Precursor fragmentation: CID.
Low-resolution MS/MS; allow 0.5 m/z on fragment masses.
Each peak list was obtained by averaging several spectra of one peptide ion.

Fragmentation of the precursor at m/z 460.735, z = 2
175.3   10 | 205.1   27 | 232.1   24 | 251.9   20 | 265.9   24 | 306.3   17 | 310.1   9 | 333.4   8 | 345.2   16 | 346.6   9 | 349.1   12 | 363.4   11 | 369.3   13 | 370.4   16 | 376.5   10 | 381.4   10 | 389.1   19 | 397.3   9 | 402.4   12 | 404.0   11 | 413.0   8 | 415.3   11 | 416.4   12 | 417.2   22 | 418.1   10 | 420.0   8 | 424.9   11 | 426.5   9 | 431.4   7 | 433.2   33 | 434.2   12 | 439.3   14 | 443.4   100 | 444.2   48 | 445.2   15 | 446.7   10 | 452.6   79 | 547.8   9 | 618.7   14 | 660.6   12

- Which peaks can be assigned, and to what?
  175.3 y1 +R, 232.1 y2 +G, 416.4 y4 +AL, 205.1 b2 +M(+15.99)G, 306.3 b3 +T, 345.2 y3 or b4-H2O, 452.6 p-NH3++

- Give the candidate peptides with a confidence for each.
  M(+15.99)GTGAAALGR
Confidence: almost certain

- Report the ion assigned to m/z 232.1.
  m/z 232.1, ion y2, the last 2 residues (GR), charge 1+.

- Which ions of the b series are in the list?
  b2 and b3.